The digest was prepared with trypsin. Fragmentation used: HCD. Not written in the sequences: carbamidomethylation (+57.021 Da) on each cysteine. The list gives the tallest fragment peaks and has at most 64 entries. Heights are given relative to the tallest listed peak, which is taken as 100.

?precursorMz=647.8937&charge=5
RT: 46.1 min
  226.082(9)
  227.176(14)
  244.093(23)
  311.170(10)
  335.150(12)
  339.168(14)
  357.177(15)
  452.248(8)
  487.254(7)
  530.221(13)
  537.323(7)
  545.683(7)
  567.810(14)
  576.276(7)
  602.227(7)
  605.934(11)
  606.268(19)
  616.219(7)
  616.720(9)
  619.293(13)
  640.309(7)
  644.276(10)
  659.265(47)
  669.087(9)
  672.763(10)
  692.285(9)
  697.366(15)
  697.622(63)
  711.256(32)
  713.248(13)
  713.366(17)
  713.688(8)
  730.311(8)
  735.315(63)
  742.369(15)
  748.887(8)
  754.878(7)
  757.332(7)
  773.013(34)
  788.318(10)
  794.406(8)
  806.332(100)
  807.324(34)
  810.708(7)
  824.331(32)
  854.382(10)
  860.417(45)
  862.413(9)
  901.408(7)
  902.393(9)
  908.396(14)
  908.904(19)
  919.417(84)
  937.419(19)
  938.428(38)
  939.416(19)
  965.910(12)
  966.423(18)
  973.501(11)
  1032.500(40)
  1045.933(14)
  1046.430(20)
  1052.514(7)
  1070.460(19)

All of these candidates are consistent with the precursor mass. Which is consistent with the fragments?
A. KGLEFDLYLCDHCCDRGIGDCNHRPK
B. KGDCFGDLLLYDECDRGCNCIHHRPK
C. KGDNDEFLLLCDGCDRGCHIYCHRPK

Choose C, KGDNDEFLLLCDGCDRGCHIYCHRPK. Counting the matched b and y ions gives 3 for A, 1 for B and 20 for C.

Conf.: very strong, 99%
Ion assignments: {"int LL": 227.176, "y(7)++": 487.254, "b(5)": 530.221, "y(4)": 537.323, "y(14)+++": 605.934, "y(14)+++ 13C": 606.268, "y(15)+++": 644.276, "b(6)": 659.265, "y(5)": 697.366, "y(16)+++": 697.622, "y(17)+++": 735.315, "y(11)++": 742.369, "y(18)+++": 773.013, "b(7)-H2O": 788.318, "b(7)": 806.332, "y(19)+++": 810.708, "y(6)": 860.417, "b(8)-H2O": 901.408, "b(8)-NH3": 902.393, "y(14)++": 908.396, "y(14)++ 13C": 908.904, "b(8)": 919.417, "y(15)++": 965.910, "y(7)": 973.501, "b(9)": 1032.500, "y(16)++": 1045.933, "y(16)++ 13C": 1046.430}